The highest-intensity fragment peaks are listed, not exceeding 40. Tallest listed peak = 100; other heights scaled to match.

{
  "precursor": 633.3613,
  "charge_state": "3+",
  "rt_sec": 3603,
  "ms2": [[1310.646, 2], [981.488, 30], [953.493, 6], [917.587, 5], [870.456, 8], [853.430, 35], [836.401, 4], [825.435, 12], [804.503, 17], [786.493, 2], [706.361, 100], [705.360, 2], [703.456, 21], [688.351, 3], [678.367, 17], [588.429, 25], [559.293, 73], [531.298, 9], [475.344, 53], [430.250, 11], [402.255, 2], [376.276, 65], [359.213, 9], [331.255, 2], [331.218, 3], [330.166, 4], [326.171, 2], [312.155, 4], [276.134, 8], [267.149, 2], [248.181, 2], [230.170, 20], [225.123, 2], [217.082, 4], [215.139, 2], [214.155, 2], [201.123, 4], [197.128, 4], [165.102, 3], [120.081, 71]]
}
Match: [+229.1629]-EAEFFQLTDLVK[+229.1629], probability 0.99
Formula: C83[13C]8H142N16[15N]2O25
Monoisotopic mass: 1897.0603 Da
Mass error: +1.0 ppm
Bonds covered: 11 of 11
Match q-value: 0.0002
Taxon: Rattus norvegicus
Observed mass: 1897.062 Da
Ion assignments: {"706.361": "b4", "559.293": "b3", "120.081": "imm. F", "376.276": "y1", "475.344": "y2", "853.430": "b5", "981.488": "b6", "588.429": "y3", "703.456": "y4", "230.170": "whole tag", "804.503": "y5", "678.367": "a4", "825.435": "a5", "430.250": "b2", "359.213": "b1", "531.298": "a3", "276.134": "internal FQ", "953.493": "a6", "917.587": "y6", "330.166": "internal LTD", "197.128": "internal LT-H2O", "312.155": "internal LTD-H2O", "217.082": "internal TD", "688.351": "b4-H2O", "331.218": "a1", "402.255": "a2", "1310.646": "b9", "215.139": "internal LT", "786.493": "y5-H2O"}

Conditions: The sample comes from Rattus norvegicus. Sample details: material: whole brain. Peptides were produced with trypsin as the protease. Precursors were fragmented using HCD; instrument: Orbitrap Fusion.